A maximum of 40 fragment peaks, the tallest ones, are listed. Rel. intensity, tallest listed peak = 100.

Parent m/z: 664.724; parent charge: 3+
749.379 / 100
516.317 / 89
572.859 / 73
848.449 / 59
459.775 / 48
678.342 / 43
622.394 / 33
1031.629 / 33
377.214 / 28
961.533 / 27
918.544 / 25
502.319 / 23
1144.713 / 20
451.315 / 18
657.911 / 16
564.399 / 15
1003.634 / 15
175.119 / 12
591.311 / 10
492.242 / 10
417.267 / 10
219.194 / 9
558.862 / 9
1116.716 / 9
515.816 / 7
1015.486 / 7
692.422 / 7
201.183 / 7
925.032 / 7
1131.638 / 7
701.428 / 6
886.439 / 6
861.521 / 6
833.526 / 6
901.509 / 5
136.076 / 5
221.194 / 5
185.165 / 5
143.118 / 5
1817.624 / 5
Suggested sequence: [+304.2054]-RPFGVGLLVASVDTTR, probability 0.99
PTMs: an iTRAQ 8-plex tag on the N-terminus
Chemical formula: C82[13C]7H150N25[15N]O25
Calculated monoisotopic mass: 1991.1471 Da
Share of listed intensity explained: 83%
Precursor neutral mass: 1991.150 Da
Ions assigned: 749.38: y7 | 516.32: b7++ | 572.86: b8++ | 848.45: y8 | 459.78: b6++ | 678.34: y6 | 622.39: b9++ | 1031.63: b7 | 377.21: y3 | 961.53: y9 | 918.54: b6 | 1144.71: b8 | 657.91: b10++ | 1003.63: a7 | 175.12: y1 | 591.31: y5 | 492.24: y4 | 1116.72: a8 | 692.42: b11-H2O++ | 1131.64: y11 | 701.43: b11++ | 861.52: b5 | 833.53: a5 | 901.51: b6-NH3

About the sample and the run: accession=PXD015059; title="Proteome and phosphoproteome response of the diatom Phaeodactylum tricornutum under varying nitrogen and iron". The sample was prepared from Phaeodactylum tricornutum. For these measurements the instrument was LTQ Orbitrap Velos.